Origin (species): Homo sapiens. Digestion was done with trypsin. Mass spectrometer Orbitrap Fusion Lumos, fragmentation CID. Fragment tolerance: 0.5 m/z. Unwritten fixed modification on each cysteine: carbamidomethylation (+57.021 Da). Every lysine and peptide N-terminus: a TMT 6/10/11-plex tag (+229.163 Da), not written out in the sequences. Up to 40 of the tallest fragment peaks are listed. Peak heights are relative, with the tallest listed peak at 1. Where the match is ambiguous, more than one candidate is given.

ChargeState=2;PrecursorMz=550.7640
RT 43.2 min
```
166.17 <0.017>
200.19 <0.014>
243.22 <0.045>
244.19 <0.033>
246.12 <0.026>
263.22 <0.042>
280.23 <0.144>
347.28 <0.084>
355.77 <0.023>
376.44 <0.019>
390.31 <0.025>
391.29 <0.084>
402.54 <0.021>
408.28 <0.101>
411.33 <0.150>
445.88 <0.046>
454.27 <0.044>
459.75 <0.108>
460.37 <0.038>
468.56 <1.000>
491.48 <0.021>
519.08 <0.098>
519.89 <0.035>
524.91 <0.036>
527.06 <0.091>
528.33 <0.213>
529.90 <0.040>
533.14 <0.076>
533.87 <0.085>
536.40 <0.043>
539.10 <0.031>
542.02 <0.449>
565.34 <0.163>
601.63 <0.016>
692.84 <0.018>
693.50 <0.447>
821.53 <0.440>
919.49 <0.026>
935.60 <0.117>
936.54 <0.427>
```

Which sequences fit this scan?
{"DGYQQNF": "confident"}

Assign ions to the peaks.
y1 166.17, y2 280.23, y3 408.28, y4 536.40, b3 565.34, b4 693.50, b5 821.53, b6 935.60, y2-NH3 263.22, y3-H2O 390.31, y3-NH3 391.29, p-H2O++ 542.02

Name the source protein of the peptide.
Caprin-1 (CAPRIN1, Q14444), residues 668 to 674.

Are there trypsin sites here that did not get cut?
Zero.